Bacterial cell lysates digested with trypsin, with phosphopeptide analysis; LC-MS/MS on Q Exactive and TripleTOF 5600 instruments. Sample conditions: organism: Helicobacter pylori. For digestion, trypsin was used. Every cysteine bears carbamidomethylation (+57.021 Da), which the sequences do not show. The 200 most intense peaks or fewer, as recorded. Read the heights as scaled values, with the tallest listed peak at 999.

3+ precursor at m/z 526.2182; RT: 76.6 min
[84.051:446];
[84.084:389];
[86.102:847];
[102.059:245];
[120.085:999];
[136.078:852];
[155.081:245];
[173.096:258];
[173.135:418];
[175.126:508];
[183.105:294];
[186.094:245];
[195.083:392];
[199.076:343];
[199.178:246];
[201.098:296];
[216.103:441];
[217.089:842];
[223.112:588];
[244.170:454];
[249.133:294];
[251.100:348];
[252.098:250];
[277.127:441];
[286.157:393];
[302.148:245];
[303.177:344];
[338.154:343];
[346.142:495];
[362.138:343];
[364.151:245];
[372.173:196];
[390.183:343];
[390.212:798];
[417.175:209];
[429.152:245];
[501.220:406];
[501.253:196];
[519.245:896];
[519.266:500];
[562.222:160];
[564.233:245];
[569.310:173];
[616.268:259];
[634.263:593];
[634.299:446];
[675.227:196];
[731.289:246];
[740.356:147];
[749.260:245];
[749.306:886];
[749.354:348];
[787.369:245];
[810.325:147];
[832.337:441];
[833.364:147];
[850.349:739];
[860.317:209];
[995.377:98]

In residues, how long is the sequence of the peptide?
It contains 13 residues.

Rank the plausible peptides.
EAFESYTDDESQR
Estimated confidence: very high, 99%

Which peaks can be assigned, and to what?
ion	m/z
y2 +QR	303.177
y3 +S	390.212
y4 +E	519.245
y6 +DD	749.306
y7 +T	850.349
b5	564.233
y2-NH3	286.157
y5-H2O	616.268
y6-H2O	731.289
y7-H2O	832.337
y7-NH3²⁺	417.175
b7-H2O	810.325
internal-FES-H2O	346.142
internal-FES	364.151
Imm-Y	136.078

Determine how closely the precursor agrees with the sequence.
With a calculated m/z of 526.2181, the error comes to +0.2 ppm.

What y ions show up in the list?
y2, y3, y4, y6 and y7.

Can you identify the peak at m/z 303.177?
The peak at m/z 303.177 is assigned to y2, which represents the last 2 residues (QR), charge 1+.

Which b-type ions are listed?
b5.